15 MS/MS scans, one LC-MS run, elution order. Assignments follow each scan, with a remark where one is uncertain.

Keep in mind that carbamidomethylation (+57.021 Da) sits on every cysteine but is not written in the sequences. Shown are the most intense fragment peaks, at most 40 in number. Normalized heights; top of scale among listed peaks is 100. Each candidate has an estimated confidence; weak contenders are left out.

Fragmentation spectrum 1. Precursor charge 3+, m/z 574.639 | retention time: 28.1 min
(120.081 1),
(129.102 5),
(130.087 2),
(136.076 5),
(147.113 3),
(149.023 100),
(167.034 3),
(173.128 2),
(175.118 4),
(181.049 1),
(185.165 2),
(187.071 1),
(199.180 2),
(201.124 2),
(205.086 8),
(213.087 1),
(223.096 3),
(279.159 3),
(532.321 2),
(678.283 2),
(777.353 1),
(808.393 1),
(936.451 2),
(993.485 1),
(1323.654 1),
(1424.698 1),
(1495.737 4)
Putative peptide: LLATSSRPDGGQHNLR
Chance of being right: 0.90
Peaks accounted for:
mz,ion
1495.737,y14
175.118,y1
199.180,a2
1424.698,y13
1323.654,y12
993.485,y9

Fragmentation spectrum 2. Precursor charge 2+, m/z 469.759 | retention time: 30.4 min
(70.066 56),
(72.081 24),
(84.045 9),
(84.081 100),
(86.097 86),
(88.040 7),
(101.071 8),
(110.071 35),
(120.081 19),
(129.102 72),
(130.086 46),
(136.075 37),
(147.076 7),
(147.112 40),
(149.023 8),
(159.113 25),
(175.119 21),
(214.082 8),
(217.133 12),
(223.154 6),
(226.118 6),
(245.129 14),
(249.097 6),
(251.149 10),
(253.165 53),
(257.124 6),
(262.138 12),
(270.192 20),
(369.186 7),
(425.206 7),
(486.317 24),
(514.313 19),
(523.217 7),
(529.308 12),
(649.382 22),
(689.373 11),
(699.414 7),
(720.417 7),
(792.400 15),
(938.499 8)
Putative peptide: LRPFYDK
Chance of being right: 0.99
Peaks accounted for:
mz,ion
84.081,imm(K-NH3)
86.097,imm(L/I)
129.102,y1-H2O
70.066,imm(P)
253.165,b2-NH3
130.086,y1-NH3
147.112,y1
136.075,imm(Y)
486.317,a4
270.192,b2
514.313,b4
120.081,imm(F)
792.400,b6
245.129,int. PF
262.138,y2
217.133,int. PF-CO
523.217,int. PFYD
88.040,imm(D)
425.206,y3

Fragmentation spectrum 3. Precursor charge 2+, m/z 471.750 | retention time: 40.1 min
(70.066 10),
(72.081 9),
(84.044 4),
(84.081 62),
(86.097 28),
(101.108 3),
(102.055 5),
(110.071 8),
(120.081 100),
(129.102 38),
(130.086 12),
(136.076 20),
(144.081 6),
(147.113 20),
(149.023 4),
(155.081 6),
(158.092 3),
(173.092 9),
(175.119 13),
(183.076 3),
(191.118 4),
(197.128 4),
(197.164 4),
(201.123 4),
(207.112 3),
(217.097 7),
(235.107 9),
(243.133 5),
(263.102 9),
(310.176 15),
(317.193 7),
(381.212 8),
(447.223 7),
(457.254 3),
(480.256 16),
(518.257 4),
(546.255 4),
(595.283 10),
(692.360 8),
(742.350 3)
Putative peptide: KLEFDYK
Chance of being right: 0.90
Peaks accounted for:
mz,ion
120.081,imm(F)
84.081,imm(K-NH3)
129.102,y1-H2O
86.097,imm(L/I)
136.076,imm(Y)
147.113,y1
310.176,y2
130.086,y1-NH3
102.055,imm(E)
84.044,imm(E-H2O)
101.108,a1
Probably mixed in: EAFDYAAR, 2+, precursor 471.72. Ions: y1 175.119, y3 317.193, y4 480.256, y5 595.283, y6 742.350

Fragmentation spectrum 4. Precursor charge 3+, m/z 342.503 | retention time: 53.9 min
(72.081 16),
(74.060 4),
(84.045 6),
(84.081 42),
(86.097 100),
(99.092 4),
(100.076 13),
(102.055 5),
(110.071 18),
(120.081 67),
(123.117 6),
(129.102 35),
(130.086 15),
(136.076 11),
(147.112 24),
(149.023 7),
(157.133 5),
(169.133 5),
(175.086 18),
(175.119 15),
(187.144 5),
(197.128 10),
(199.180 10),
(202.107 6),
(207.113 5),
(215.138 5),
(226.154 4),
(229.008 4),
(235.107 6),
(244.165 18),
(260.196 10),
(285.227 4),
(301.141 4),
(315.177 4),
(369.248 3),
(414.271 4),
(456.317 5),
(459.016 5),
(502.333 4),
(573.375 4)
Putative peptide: DFKDEFPK
Chance of being right: 0.85
Lower-ranked matches: none of these (0.15)
Peaks accounted for:
mz,ion
120.081,imm(F)
84.081,imm(K-NH3)
129.102,y1-H2O
147.112,y1
244.165,y2
130.086,y1-NH3
84.045,imm(E-H2O)
235.107,a2
102.055,imm(E)
226.154,y2-H2O
74.060,y1 2+

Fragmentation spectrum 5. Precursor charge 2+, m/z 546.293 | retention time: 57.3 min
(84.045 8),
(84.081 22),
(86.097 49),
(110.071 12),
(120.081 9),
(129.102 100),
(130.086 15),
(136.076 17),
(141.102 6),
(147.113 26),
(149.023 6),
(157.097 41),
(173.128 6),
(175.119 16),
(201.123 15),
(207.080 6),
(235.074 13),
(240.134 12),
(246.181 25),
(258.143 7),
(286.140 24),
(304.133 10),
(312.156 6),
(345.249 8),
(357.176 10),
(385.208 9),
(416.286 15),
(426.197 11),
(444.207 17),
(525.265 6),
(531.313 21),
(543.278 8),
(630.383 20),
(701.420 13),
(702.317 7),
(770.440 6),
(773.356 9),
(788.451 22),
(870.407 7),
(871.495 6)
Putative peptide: GVM(ox)SAVDAVVK
Chance of being right: 0.99
Peaks accounted for:
mz,ion
129.102,a2
157.097,b2
147.113,y1
246.181,y2
286.140,int. AVD
788.451,y8
84.081,imm(K-NH3)
531.313,y5
630.383,y6
130.086,y1-NH3
416.286,y4
701.420,y7
235.074,int. M(ox)S
240.134,b3-CH4SO
357.176,int. AVDA
304.133,b3
385.208,int. VDAV
345.249,y3
258.143,int. SAV
207.080,int. M(ox)S-CO
770.440,y8-H2O

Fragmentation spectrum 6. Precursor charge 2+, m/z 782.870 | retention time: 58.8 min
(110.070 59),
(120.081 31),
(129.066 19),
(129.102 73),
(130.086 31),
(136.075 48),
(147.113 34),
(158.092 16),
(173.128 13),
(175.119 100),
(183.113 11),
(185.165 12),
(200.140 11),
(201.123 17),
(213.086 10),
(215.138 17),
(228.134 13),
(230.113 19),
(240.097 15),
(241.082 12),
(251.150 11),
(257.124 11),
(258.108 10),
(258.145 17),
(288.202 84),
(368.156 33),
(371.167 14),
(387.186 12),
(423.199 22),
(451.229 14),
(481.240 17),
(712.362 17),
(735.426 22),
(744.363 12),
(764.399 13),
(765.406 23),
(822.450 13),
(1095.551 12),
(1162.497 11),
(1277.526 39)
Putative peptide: LNEFREEEDDLR
Chance of being right: 0.90
Peaks accounted for:
mz,ion
175.119,y1
288.202,y2
1277.526,b10
120.081,imm(F)
158.092,y1-NH3
228.134,b2
200.140,a2
1162.497,b9

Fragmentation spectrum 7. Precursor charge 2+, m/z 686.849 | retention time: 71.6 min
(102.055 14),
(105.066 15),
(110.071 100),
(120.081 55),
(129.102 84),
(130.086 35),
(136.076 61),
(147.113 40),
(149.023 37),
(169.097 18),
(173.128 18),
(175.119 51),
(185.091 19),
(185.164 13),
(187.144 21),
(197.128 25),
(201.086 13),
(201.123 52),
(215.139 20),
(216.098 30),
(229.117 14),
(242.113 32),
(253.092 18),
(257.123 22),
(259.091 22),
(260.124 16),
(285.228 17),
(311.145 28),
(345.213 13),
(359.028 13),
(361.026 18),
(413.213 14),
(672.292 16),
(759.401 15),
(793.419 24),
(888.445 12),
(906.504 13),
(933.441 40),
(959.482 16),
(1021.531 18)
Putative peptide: SQLTFHFDHLK
Chance of being right: 0.45
Lower-ranked matches: none of these (0.55)
Peaks accounted for:
mz,ion
110.071,imm(H)
129.102,y1-H2O
120.081,imm(F)
147.113,y1
130.086,y1-NH3
216.098,b2

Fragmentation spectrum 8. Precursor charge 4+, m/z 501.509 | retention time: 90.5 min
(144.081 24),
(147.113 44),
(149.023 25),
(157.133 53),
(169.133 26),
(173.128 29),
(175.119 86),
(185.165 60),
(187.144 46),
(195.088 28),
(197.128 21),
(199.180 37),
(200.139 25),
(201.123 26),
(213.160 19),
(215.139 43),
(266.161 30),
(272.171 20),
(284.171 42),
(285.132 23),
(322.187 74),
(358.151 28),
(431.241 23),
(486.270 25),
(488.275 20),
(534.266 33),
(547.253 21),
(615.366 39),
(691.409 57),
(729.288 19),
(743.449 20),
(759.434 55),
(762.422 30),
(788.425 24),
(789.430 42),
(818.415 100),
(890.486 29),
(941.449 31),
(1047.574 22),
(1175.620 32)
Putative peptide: VIGHYAGQDATGAFIAFHK
Chance of being right: 0.90
Peaks accounted for:
mz,ion
185.165,a2
147.113,y1
284.171,y2
615.366,y5
941.449,b9
266.161,y2-H2O
762.422,y6
890.486,y8
358.151,int. GHY
431.241,y3
213.160,b2

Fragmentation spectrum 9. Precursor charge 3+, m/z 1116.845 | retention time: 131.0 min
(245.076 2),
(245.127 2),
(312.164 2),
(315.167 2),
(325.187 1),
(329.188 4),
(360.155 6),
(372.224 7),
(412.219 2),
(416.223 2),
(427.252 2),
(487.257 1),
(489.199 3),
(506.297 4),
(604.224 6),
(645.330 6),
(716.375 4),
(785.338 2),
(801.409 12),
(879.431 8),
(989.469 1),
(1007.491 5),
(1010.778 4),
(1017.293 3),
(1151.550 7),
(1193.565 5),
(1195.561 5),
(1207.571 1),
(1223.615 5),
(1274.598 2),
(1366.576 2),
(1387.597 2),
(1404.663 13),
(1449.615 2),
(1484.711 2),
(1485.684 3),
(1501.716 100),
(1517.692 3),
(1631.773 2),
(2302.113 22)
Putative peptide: SLNPFDEDEPGGLSSSSKPPNWQYAGTASPGR
Chance of being right: 0.90
Peaks accounted for:
mz,ion
1501.716,y14
2302.113,y23
1404.663,y13
879.431,y9
1151.550,y23 2+
645.330,y7
360.155,int. PFD
604.224,int. PFDED
1007.491,y10
1193.565,y11
716.375,y8
329.188,y3
1517.692,y29 2+
489.199,int. PFDE
1484.711,y14-NH3
315.167,b3
412.219,b4
416.223,y4
312.164,y3-NH3
245.127,int. PF
245.076,int. DE
785.338,b7-H2O
325.187,int. LNP
487.257,y5
989.469,y19 2+
1207.571,y24-NH3 2+

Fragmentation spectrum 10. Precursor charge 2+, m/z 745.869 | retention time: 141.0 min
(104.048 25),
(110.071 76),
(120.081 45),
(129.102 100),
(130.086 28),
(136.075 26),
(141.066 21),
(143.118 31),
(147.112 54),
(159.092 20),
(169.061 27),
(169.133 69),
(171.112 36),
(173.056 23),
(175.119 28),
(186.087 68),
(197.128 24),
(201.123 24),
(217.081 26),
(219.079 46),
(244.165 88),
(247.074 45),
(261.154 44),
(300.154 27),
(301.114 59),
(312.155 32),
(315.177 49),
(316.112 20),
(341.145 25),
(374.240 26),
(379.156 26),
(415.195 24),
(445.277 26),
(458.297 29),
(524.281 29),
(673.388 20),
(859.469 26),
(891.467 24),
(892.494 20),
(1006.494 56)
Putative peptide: DGQAM(ox)LWDLALNK
Chance of being right: 0.99
Peaks accounted for:
mz,ion
129.102,y1-H2O
301.114,b3
147.112,y1
261.154,y2
130.086,y1-NH3
300.154,int. DLA
445.277,y4
859.469,y7
374.240,y3
415.195,int. LWD
173.056,b2
159.092,imm(W)
673.388,y6

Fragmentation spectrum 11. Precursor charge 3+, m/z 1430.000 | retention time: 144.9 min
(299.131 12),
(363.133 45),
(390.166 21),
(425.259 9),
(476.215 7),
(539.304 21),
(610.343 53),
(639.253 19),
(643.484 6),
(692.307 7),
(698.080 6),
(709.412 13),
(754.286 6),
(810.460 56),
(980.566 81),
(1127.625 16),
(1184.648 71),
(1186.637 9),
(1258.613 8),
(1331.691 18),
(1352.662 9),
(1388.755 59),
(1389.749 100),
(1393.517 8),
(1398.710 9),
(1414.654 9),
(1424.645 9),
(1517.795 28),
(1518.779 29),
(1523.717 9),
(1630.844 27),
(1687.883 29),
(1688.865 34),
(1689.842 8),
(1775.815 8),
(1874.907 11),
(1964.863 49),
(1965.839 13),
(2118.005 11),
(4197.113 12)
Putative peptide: SM(ox)QLGKPYETNSAVTAM(ox)SNQENEDLEGFGFGLTVANHIR
Chance of being right: 0.90
Peaks accounted for:
mz,ion
1389.749,y13 isotope
980.566,y9
1184.648,y11
1388.755,y13
810.460,y7
610.343,y5
363.133,b3
1517.795,y14
1630.844,y15
539.304,y4
390.166,int. PYE
1127.625,y10
709.412,y6
2118.005,y19
1874.907,y17
1424.645,y26-NH3 2+
425.259,y3
476.215,b4

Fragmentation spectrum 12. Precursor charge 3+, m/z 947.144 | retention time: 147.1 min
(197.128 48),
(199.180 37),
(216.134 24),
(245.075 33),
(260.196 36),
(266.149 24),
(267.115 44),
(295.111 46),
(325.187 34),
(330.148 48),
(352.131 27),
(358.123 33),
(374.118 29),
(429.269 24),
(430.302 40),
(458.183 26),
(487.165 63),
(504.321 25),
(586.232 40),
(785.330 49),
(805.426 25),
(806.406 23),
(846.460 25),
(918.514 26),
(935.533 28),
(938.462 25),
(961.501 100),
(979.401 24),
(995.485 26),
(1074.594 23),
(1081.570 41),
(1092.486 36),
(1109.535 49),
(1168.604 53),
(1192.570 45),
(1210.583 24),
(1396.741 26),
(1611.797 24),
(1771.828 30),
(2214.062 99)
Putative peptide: LTQPSVPMTICSENLSYLCEQIKK
Chance of being right: 0.90
Peaks accounted for:
mz,ion
2214.062,y18
1168.604,y9
330.148,int. PMT
197.128,b2-H2O
1081.570,y8
325.187,b3-H2O
1771.828,y14
918.514,y7
805.426,y6
938.462,b9-NH3
1210.583,b11-H2O
1611.797,y13
806.406,y13 2+

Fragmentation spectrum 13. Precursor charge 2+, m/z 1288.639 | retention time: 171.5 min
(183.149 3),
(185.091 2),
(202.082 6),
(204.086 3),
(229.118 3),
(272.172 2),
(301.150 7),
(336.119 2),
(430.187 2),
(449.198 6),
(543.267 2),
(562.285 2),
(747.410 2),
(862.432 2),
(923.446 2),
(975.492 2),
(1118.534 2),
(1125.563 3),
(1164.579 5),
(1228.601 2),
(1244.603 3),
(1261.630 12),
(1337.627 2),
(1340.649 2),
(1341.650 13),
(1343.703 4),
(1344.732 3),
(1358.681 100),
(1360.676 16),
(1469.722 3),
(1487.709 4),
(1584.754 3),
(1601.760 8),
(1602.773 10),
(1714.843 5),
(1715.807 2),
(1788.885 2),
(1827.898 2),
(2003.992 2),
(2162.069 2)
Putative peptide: SNVLGYDLINEPPPGNFYSNPLR
Chance of being right: 0.90
Peaks accounted for:
mz,ion
1358.681,y12
1341.650,y12-NH3
1261.630,y11
1602.773,y14 isotope
1601.760,y14
301.150,b3
202.082,b2
1164.579,y10
1714.843,y15
1487.709,y13
1584.754,y14-NH3
1469.722,y13-H2O
1244.603,y11-NH3
229.118,int. DL
862.432,b8
1827.898,b17
336.119,int. GYD

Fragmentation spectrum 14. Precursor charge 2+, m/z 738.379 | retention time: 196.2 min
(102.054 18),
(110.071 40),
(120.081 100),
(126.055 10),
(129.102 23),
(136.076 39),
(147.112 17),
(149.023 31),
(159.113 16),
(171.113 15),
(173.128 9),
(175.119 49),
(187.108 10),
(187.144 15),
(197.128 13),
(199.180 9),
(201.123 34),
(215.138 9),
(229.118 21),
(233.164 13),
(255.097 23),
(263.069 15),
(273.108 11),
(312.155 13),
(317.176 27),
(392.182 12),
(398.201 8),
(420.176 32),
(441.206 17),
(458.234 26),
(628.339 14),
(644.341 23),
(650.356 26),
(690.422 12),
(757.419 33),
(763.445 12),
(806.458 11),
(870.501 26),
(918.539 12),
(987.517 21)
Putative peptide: (ac)-TEFWIISVPGER
Chance of being right: 0.99
Peaks accounted for:
mz,ion
120.081,imm(F)
175.119,y1
201.123,int. IS
757.419,y7
420.176,b3
458.234,y4
870.501,y8
644.341,y6
255.097,b2-H2O
102.054,imm(E)
441.206,y4-NH3
159.113,int. SV-CO
197.128,int. VP
392.182,a3
273.108,b2
187.108,int. SV
173.128,int. IS-CO

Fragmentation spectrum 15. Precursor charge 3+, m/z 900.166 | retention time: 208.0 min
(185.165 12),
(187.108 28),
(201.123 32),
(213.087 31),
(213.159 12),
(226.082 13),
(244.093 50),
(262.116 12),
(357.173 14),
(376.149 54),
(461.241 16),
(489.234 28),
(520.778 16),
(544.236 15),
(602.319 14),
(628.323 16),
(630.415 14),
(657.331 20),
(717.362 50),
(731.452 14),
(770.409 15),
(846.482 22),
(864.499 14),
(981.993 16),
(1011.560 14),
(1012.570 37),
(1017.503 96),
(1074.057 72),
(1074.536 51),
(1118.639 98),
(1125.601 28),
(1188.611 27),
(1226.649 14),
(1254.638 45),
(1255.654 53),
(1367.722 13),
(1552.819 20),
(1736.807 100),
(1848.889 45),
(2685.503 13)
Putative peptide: DVPRPVLSFNELNVPDYILSVIAK
Chance of being right: 0.90
Peaks accounted for:
mz,ion
1118.639,y10
376.149,int. PDY
1254.638,b11
201.123,y2-NH3
187.108,a2
489.234,int. PDYI
1125.601,b10
846.482,b8-H2O
1226.649,a11
602.319,int. PDYIL
630.415,y6
1011.560,b9
357.173,int. NEL
1367.722,b12

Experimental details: This one is from Schistosoma mansoni. Recorded for this sample: material: male head; time: adult, 45 days after mouse infection; sex: male. The digestion used trypsin.